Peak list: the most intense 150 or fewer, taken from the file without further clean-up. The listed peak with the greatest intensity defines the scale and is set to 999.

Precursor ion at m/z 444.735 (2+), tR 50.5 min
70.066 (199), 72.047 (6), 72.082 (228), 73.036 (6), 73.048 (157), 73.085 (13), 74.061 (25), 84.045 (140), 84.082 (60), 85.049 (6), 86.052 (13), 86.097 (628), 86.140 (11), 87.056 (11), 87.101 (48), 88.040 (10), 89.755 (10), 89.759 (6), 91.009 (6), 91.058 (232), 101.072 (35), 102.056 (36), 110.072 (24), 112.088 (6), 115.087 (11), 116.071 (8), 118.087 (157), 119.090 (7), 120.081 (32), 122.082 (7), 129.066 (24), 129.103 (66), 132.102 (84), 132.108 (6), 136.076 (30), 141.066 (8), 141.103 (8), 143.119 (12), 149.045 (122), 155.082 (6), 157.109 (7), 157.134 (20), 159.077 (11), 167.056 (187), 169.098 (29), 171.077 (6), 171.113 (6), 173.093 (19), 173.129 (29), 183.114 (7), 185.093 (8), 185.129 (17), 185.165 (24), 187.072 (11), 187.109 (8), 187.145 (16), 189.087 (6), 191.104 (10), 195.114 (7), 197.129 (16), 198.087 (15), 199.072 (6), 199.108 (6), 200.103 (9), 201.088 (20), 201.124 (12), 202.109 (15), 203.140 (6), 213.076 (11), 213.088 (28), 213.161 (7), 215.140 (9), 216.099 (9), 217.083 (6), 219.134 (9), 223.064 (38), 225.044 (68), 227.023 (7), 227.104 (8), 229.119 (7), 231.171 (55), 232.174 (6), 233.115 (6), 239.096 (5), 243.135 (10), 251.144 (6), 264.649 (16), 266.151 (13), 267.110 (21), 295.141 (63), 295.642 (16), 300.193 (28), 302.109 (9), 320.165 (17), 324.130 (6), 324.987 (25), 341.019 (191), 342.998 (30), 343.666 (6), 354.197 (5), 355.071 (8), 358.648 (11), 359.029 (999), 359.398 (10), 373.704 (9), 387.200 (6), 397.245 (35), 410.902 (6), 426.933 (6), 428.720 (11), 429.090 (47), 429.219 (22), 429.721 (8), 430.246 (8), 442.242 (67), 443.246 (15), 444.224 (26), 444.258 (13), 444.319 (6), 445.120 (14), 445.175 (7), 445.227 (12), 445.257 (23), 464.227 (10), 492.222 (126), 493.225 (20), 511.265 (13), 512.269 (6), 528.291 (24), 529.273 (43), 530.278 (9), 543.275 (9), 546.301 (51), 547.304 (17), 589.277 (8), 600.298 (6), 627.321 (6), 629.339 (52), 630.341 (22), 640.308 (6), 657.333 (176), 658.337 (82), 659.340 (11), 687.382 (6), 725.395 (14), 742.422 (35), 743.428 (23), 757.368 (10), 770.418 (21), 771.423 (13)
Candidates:
* HEGPAPPAI (0.90)
Modifications: none; Elemental formula: C40H61N11O12; Share of listed intensity explained: 26%; Protein's organism: Homo sapiens
Interpreted peaks: y1 132.102, y2 203.140, y3 300.193, y4 397.245, b2 267.110, b3 324.130, b5 492.222, b6 589.277, b6^2+ 295.141, b7^2+ 343.666, b8 757.368, y2-18 185.129, a5 464.227, internal-PAP 266.151, imm P 70.066, imm E-18 84.045, imm L/I 86.097, imm E 102.056, imm H 110.072, imm E-18 isotope 85.049, imm L/I isotope 87.101, b6^2+ isotope 295.642, b5 isotope 493.225

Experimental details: The sample under study is from Homo sapiens. Experimental condition: strain: HAP1; material: cultured cells; extract: HLA class I immunopeptides (W6/32 immunoprecipitation). No protease was added before measurement. MS2 spectra: HCD, acquired on Q Exactive HF.